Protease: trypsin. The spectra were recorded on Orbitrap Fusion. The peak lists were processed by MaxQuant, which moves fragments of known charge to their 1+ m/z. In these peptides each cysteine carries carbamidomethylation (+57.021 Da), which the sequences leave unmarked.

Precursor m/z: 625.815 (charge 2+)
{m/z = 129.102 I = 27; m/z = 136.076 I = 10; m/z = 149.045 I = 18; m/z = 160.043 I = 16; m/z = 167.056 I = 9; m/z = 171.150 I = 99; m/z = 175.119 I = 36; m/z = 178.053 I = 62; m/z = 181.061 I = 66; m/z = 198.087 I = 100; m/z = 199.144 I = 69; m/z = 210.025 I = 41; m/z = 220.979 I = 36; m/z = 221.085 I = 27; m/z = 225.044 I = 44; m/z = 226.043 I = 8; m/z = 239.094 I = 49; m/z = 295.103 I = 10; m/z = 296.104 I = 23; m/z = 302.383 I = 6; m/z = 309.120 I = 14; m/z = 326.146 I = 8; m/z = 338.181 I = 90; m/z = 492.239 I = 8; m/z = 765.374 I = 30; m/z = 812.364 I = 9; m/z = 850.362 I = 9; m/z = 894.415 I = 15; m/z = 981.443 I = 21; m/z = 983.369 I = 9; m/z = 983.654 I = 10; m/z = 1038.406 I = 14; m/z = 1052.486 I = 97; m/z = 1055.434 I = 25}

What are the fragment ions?
175.119 y1 +R; 492.239 y4 +TSE; 765.374 y7 +SSV; 894.415 y8 +E; 981.443 y9 +S; 1052.486 y10 +A; 199.144 b2 +VV; 171.150 a2

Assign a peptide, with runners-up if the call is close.
1. VVASESSVTSER (0.99)

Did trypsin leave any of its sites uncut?
No, none.

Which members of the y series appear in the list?
y1, y4, y7, y8, y9 and y10.